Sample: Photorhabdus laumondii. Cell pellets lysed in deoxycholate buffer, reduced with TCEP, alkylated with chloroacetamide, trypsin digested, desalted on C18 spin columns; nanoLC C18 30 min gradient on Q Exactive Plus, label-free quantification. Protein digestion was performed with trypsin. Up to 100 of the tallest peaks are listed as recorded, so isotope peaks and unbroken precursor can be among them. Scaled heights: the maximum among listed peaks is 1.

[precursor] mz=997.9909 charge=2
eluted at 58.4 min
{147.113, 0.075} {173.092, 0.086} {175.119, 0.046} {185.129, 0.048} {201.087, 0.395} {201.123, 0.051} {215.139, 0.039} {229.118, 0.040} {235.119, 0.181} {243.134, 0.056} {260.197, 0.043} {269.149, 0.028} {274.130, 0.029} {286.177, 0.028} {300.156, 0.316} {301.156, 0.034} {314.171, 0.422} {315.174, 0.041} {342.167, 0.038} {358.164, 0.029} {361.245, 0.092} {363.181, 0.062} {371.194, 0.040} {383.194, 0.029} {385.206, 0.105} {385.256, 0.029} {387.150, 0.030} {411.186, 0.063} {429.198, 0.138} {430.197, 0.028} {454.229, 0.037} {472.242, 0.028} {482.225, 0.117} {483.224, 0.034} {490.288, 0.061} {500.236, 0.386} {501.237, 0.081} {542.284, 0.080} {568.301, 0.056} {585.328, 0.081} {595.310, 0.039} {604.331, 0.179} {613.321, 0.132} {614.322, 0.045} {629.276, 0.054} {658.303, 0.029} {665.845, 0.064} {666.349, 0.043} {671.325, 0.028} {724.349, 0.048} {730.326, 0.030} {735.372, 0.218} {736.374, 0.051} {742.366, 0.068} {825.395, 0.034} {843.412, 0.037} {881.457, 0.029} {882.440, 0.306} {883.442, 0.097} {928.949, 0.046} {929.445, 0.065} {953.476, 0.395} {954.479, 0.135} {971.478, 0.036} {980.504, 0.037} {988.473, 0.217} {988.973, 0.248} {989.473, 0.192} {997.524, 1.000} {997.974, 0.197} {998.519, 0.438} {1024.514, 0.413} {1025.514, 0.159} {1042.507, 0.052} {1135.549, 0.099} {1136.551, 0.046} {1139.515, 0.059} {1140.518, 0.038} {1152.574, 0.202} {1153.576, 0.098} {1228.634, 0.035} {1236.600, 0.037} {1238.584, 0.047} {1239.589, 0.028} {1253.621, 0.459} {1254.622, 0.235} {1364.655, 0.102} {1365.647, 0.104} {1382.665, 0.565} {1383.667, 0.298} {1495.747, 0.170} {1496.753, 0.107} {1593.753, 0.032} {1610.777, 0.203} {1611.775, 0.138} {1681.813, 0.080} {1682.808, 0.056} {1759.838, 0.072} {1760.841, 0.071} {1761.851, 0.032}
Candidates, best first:
- AELADIETQAAFMNETLK	very strong, 99%
Theoretical neutral mass: 1993.9667 Da | Precursor error: +0.3 ppm | Share of listed intensity explained: 68% | Bonds covered: 16 of 17 | Protein match: Type VI secretion system tip protein VgrG (vgrG, A0A6L9JYA8) | Protein positions: 517-534 | Organism: Photorhabdus laumondii | Measured neutral mass: 1993.967 Da
Labelled peaks: 147.113 = y1+, 173.092 = a2+, 185.129 = int. LA, 201.087 = b2+, 201.123 = int. DI-CO, 215.139 = int. TL, 229.118 = int. DI, 243.134 = int. EL, 260.197 = y2+, 286.177 = a3+, 300.156 = int. LAD, 301.156 = int. TQA, 314.171 = b3+, 315.174 = b3+ 13C, 358.164 = int. DIE, 361.245 = y3+, 385.206 = b4+, 429.198 = int. ELAD, 430.197 = int. ETQA, 472.242 = a5+, 482.225 = b5-H2O+, 483.224 = b5-H2O+ 13C, 490.288 = y4+, 500.236 = b5+, 501.237 = b5+ 13C, 585.328 = a6+, 595.310 = b6-H2O+, 604.331 = y5+, 613.321 = b6+, 614.322 = b6+ 13C, 724.349 = b7-H2O+, 735.372 = y6+, 736.374 = y6+ 13C, 742.366 = b7+, 825.395 = b8-H2O+, 843.412 = b8+, 882.440 = y7+, 883.442 = y7+ 13C, 953.476 = y8+, 954.479 = y8+ 13C, 971.478 = b9+, 1024.514 = y9+, 1025.514 = y9+ 13C, 1042.507 = b10+, 1135.549 = y10-NH3+, 1136.551 = y10-NH3+ 13C, 1152.574 = y10+, 1153.576 = y10+ 13C, 1236.600 = y11-NH3+, 1253.621 = y11+, 1254.622 = y11+ 13C, 1364.655 = y12-H2O+, 1365.647 = y12-NH3+, 1382.665 = y12+, 1383.667 = y12+ 13C, 1495.747 = y13+, 1496.753 = y13+ 13C, 1593.753 = y14-NH3+, 1610.777 = y14+, 1611.775 = y14+ 13C, 1681.813 = y15+, 1682.808 = y15+ 13C